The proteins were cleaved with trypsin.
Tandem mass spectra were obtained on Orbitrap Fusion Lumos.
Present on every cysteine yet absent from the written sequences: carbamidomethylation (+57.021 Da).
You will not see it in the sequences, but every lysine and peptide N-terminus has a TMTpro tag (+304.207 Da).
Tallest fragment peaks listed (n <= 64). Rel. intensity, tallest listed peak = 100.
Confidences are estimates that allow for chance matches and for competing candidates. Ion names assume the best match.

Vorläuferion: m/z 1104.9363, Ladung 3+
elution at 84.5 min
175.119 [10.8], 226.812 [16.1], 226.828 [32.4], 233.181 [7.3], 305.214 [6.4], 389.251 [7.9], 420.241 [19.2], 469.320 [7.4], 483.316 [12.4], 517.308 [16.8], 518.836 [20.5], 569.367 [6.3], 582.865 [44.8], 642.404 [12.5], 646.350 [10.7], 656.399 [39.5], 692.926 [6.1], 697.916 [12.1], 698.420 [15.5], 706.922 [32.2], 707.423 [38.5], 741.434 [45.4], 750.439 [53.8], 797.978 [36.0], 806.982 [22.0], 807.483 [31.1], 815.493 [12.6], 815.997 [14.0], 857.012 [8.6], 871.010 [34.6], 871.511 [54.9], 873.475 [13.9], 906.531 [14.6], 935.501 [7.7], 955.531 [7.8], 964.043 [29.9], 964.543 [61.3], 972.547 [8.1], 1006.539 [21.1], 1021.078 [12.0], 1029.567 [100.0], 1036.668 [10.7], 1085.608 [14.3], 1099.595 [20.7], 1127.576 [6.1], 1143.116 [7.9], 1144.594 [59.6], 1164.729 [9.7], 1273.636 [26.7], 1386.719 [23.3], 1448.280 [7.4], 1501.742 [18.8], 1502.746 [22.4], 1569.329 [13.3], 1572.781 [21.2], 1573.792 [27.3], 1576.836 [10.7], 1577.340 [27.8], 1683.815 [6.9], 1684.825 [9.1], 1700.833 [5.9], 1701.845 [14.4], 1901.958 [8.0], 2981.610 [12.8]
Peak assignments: 175.119 = y1 +R; 389.251 = y3 +TI; 517.308 = y4 +Q; 646.350 = y5 +E; 873.475 = y7 +NL; 972.547 = y8 +V; 1029.567 = y9 +G; 1144.594 = y10 +N[Deamidated]; 1273.636 = y11 +E; 1386.719 = y12 +L; 1501.742 = y13 +D; 1572.781 = y14 +A; 1700.833 = y15 +Q; 420.241 = b1 +D; 483.316 = b3^2 +KL; 1036.668 = b4 +A; 518.836 = b4^2; 1164.729 = b5 +Q; 582.865 = b5^2; 656.399 = b6^2 +F; 706.922 = b7^2 +T; 750.439 = b8^2 +S; 806.982 = b9^2 +L; 871.010 = b10^2 +Q; 906.531 = b11^2 +A; 964.043 = b12^2 +D; 1127.576 = y10-NH3; 1683.815 = y15-NH3; 697.916 = b7-H2O^2; 797.978 = b9-H2O^2; 305.214 = tag ion; 698.420 = b7-H2O^2 isotope; 707.423 = b7^2 isotope; 807.483 = b9^2 isotope; 871.511 = b10^2 isotope; 964.543 = b12^2 isotope; 1502.746 = y13 isotope; 1573.792 = y14 isotope; 1684.825 = y15-NH3 isotope
Best candidate: DKLAQFTSLQADLEN[Deamidated]GVNLEQTIR (confident, 99%)
Mods: deamidation on N15; Formula: C132[13C]14H240N34[15N]4O48; Calculated mass: 3311.7858 Da; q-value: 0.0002; Stretches of unproven order: K2-L3, N18-L19, T22-I23